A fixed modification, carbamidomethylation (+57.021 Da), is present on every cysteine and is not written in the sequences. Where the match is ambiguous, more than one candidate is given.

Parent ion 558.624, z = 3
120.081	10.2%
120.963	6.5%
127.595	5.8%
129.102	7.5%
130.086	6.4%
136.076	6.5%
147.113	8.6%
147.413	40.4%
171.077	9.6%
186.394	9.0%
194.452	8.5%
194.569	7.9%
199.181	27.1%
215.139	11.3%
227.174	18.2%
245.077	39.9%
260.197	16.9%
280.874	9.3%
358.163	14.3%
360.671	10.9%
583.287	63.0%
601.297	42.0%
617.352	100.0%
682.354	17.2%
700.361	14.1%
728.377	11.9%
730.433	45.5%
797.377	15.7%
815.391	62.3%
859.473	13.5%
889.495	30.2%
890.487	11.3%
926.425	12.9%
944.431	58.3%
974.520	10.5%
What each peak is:
y1 +K	147.113
y2 +L	260.197
y5 +N[Deamidated]EL	617.352
y6 +L	730.433
y7 +E	859.473
b5	601.297
b6 +V	700.361
b7 +D	815.391
b8 +E	944.431
y1-H2O	129.102
y1-NH3	130.086
b5-H2O	583.287
b6-H2O	682.354
b7-H2O	797.377
b8-H2O	926.425
a2	215.139
internal-LL-CO	199.181
internal-LL	227.174
internal-DE	245.077
internal-DEL	358.163
Call: ELRSDVDELN[Deamidated]ELLK
Confidence: probable, 95%
Calculated mass: 1672.8519 Da; Matched intensity: 76%; Bonds covered: 7 of 13; Source protein: Calcyclin-binding protein (LOC113492383, A0A7E5VBK1); Order taken from the database: E1-D5, N10-L12

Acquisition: Species listed for the study: Spodoptera frugiperda and Trichoplusia ni. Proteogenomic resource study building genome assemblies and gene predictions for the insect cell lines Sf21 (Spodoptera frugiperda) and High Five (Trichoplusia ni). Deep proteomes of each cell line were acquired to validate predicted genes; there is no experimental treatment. Conditions of this sample: strain: High Five; material: cells; extract: tryptic peptides, high pH reversed-phase prefractionated; method: MaxQuant Andromeda peak list, HCD FTMS. The proteins had been digested by trypsin. Processing: isotope clusters collapsed and converted to charge 1; other peaks left as measured.